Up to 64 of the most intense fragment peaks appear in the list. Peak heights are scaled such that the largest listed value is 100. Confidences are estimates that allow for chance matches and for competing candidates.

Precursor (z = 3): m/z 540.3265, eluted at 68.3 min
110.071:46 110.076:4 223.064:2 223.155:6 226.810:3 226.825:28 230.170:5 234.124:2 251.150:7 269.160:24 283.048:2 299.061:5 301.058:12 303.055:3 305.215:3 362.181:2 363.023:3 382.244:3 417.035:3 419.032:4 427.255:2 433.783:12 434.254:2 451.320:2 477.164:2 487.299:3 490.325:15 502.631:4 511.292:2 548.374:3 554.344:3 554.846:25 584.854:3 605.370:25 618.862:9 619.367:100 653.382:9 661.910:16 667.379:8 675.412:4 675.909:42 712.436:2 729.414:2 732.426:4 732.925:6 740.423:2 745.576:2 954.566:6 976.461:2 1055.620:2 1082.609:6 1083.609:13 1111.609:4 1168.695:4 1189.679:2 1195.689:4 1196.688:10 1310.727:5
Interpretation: [TMTpro]-EK[TMTpro]LQ[Deamidated]ELHI 99%
Formula: C61[13C]14H125N13[15N]4O21; Calculated monoisotopic mass: 1617.9587 Da; Precursor error: -0.6 ppm; Intensity explained: 53%; Bond coverage: 6 of 7; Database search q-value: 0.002; Residues whose order the peaks leave open: H7-I8
Matched peaks:
  619.367 b5(2+)
  110.071 imm. H
  675.909 b6(2+)
  554.846 b4(2+)
  269.160 y2
  490.325 b3(2+)
  433.783 b2(2+)
  251.150 y2-18
  1168.695 y7-17
  382.244 y3
  305.215 whole tag
  434.254 b1
  511.292 y4

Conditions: Cleaved with trypsin. Mass spectrometer: Orbitrap Fusion Lumos.